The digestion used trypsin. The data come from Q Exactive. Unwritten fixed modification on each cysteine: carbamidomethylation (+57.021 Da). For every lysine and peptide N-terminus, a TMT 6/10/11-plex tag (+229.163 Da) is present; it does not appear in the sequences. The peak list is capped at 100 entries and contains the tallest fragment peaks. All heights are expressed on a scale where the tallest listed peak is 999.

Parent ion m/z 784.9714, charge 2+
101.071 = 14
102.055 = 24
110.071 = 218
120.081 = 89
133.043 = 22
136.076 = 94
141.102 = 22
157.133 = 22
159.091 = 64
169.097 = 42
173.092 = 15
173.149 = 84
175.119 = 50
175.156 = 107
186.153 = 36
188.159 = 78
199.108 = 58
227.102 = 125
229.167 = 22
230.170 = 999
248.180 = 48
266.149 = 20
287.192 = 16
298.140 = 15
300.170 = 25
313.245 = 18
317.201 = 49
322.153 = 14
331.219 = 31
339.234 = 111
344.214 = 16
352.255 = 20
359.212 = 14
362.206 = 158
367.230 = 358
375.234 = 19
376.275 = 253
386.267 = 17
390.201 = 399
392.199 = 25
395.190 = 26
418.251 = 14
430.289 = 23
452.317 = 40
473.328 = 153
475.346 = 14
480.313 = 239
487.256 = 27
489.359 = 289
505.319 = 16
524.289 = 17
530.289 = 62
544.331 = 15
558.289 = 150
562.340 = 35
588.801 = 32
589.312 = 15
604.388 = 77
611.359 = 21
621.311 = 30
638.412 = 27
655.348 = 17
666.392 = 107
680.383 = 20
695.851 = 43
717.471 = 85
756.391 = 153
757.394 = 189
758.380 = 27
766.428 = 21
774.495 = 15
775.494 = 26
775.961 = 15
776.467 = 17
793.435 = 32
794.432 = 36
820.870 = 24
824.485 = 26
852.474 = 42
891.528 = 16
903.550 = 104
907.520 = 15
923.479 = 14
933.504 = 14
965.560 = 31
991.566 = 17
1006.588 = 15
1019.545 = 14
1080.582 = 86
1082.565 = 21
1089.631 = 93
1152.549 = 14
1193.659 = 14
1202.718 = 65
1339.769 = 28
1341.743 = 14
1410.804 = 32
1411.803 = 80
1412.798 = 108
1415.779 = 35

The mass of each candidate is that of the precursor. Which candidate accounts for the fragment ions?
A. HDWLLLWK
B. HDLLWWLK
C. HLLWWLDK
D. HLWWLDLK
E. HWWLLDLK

Option D: HLWWLDLK.

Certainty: very strong
Interpreted peaks: {"110.071": "immonium H", "159.091": "immonium W", "230.170": "whole tag", "339.234": "a1", "367.230": "b1", "376.275": "y1", "452.317": "a2", "480.313": "b2", "489.359": "y2", "604.388": "y3", "666.392": "b3", "717.471": "y4", "775.961": "precursor-H2O++", "776.467": "precursor-H2O++ 13C", "852.474": "b4", "903.550": "y5", "965.560": "b5", "1080.582": "b6", "1089.631": "y6", "1193.659": "b7", "1202.718": "y7"}